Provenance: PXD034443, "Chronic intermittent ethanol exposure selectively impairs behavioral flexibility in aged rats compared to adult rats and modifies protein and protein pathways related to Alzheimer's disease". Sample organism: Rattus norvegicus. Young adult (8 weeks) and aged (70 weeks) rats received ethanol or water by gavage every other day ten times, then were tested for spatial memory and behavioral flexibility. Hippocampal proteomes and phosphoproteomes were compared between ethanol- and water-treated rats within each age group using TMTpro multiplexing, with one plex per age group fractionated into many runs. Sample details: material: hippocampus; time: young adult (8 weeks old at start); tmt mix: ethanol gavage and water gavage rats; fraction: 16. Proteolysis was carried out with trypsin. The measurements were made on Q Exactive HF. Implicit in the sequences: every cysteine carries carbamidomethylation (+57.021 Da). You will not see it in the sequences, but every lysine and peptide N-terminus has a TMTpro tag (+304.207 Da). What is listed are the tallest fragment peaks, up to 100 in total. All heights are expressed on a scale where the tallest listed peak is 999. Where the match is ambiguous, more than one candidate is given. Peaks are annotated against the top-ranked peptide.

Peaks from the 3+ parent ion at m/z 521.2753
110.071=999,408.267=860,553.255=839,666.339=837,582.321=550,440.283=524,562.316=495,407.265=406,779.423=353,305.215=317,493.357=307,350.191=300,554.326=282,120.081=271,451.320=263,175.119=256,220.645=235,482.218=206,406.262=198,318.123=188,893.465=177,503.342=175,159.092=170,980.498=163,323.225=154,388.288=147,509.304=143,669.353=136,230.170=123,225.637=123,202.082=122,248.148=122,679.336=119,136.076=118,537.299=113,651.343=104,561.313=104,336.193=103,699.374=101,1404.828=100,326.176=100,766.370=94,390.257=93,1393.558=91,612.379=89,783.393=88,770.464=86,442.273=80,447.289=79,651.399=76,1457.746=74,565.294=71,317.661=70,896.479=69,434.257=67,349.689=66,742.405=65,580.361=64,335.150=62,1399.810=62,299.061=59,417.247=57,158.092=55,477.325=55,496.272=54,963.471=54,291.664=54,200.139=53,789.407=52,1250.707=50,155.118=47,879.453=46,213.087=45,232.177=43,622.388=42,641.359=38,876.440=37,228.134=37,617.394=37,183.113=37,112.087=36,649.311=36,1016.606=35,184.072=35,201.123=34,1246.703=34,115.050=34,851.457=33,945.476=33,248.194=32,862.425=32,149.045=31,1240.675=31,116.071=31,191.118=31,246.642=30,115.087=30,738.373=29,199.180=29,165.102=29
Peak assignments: [(175.119, "y1"), (335.150, "y2"), (482.218, "y3"), (553.255, "y4"), (666.339, "y5"), (779.423, "y6"), (893.465, "y7"), (980.498, "y8"), (582.321, "b2"), (669.353, "b3"), (783.393, "b4"), (896.479, "b5"), (158.092, "y1-NH3"), (318.123, "y2-NH3"), (649.311, "y5-NH3"), (876.440, "y7-NH3"), (963.471, "y8-NH3"), (565.294, "b2-NH3"), (651.343, "b3-H2O"), (766.370, "b4-NH3"), (879.453, "b5-NH3"), (554.326, "a2"), (641.359, "a3"), (112.087, "imm R-NH3"), (120.081, "imm F"), (136.076, "imm Y"), (305.215, "tag ion")]
Proposed peptide: NYSNLLAFCR [very high]
PTMs: only the fixed ones
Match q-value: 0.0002
Source protein: Metaxin-2 (Mtx2, F7FAZ7)
Precursor neutral mass: 1560.804 Da
Stretches of unproven order: N1-Y2